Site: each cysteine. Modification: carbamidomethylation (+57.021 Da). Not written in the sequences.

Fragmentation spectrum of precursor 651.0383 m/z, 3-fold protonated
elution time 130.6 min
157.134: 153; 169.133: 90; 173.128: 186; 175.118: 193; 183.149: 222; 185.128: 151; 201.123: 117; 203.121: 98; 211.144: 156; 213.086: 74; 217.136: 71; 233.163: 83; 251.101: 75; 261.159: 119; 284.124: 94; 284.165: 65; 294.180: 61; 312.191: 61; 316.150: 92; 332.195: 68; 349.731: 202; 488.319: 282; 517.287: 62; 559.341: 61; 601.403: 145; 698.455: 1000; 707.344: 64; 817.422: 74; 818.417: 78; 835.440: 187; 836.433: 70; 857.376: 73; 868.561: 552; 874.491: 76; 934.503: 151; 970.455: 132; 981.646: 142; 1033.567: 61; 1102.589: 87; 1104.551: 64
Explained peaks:
y(1)	175.118
y(4)	488.319
y(5)	601.403
y(6)	698.455
y(6)^2+	349.731
y(8)	868.561
y(9)	981.646
b(2)	185.128
b(10)	970.455
a(2)	157.134
int(TV-CO)	173.128
int(LP-CO)	183.149
int(TV)	201.123
int(LP)	211.144
int(PLT-H2O)	294.180
int(PLT)	312.191
Putative peptide: LATGGNLNNDIGLPLTVLR
Confidence: fairly high, 90%
Other candidates: none
Mods: none; Theoretical neutral mass: 1950.0898 Da; Explained intensity: 65%; Bonds covered: 7 of 18; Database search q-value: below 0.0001; Order not shown by the fragments: L1-A2, T3-D10, G12-L13, T16-L18

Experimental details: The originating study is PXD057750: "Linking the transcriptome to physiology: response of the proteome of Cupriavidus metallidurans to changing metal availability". Species sampled: Cupriavidus metallidurans CH34. Sample details: medium: Tris-buffered mineral salt medium with sodium gluconate. The protein sample was treated with trypsin for digestion. Precursors were fragmented using HCD; instrument: Orbitrap Exploris 480.